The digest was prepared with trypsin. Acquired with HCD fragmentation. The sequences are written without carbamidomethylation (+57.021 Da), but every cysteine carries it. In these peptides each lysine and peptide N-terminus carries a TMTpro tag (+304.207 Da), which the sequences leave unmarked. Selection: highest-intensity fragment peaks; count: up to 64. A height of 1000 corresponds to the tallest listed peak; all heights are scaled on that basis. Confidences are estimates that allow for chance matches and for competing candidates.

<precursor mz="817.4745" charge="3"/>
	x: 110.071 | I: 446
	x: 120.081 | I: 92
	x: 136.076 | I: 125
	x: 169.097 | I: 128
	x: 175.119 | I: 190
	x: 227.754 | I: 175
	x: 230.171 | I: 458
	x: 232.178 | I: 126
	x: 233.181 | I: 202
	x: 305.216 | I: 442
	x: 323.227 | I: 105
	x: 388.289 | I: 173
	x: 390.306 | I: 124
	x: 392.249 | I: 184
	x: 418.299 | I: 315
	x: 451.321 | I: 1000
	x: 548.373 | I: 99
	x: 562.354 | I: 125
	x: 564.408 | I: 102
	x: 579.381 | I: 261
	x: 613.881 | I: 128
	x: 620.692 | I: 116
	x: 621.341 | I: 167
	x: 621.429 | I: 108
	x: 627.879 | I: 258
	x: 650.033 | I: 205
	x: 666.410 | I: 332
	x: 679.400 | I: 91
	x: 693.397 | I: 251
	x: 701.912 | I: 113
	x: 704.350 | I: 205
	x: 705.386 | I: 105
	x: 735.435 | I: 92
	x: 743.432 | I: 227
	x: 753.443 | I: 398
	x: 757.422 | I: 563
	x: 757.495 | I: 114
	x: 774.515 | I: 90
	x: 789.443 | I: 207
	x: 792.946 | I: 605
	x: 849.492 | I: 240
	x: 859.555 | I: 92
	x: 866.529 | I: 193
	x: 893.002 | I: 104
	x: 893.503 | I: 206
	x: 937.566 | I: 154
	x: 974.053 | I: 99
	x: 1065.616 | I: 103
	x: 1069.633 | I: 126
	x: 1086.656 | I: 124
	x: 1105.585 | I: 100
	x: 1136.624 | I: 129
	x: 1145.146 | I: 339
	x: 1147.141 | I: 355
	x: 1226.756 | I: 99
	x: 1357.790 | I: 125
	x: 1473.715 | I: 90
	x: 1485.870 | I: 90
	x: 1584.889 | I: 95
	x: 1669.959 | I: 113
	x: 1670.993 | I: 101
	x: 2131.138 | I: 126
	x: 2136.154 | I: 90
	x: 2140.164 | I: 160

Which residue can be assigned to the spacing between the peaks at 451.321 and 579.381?
The spacing comes out at 128.060. That corresponds to glutamine (Q), residue mass 128.059.

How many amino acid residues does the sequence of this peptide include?
17 amino acid residues.

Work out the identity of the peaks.
mz,ion
451.321,y(1) +K
579.381,y(2) +Q
666.410,y(3) +S
753.443,y(4) +S
866.529,y(5) +L
937.566,y(6) +A
1065.616,y(7) +Q
418.299,b(1) +I
774.515,b(4) +SLR
1086.656,b(7) +PTN
627.879,b(9)^2 +PA
693.397,b(10)^2 +M
757.422,b(11)^2 +Q
1584.889,b(12) +A
792.946,b(12)^2
849.492,b(13)^2 +L
893.002,b(14)^2 +S
562.354,y(2)-NH3
735.435,y(4)-H2O
757.495,b(4)-NH3
1069.633,b(7)-NH3
390.306,a(1)
169.097,int(PA)
305.216,whole tag
893.503,b(14)^2 isotope

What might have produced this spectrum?
ISLRPTNPAMQALSSQK (99%)

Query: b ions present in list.
b1, b4, b7, b9, b10, b11, b12, b13 and b14.

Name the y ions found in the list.
y1, y2, y3, y4, y5, y6 and y7.